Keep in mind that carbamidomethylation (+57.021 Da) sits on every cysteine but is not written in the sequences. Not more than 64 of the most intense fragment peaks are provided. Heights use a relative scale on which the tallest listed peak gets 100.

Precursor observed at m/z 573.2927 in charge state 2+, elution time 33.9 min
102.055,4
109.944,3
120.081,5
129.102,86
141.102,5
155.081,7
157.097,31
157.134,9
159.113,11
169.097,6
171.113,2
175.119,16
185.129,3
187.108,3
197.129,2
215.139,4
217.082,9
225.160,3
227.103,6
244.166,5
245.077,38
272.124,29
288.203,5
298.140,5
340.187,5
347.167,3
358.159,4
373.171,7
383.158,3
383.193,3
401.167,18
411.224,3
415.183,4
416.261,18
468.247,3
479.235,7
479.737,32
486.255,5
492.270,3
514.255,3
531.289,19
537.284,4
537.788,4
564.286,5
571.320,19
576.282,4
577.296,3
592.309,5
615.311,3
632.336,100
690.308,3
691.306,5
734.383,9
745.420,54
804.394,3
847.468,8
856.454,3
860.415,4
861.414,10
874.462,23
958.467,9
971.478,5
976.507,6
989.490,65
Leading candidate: GVDEITDQLR (confidence 99%)
Elemental formula: C47H80N14O19
Monoisotopic mass: 1144.5724 Da
Precursor error: -1.4 ppm
Intensity explained: 70%
Bond coverage: 8 of 9
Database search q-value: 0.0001
Neutral mass: 1144.571 Da
Peak annotations: 632.336 -> y5, 129.102 -> a2, 989.490 -> y8, 745.420 -> y6, 245.077 -> int. DE, 157.097 -> b2, 272.124 -> b3, 874.462 -> y7, 531.289 -> y4, 401.167 -> b4, 416.261 -> y3, 175.119 -> y1, 217.082 -> int. TD, 373.171 -> a4, 288.203 -> y2, 486.255 -> a5, 564.286 -> p-H2O^2, 358.159 -> int. DEI, 215.139 -> int. IT, 102.055 -> immonium E, 856.454 -> y7-H2O, 383.158 -> b4-H2O, 514.255 -> b5, 197.129 -> int. IT-H2O
Another precursor seems to contribute: APELYPGIER [z=2] - 169.097 -> b2, 298.140 -> b3, 411.224 -> b4, 571.320 -> y5, 734.383 -> y6, 847.468 -> y7, 976.507 -> y8

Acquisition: Digestion: trypsin. Spectra from Orbitrap Exploris 480, fragmentation method HCD.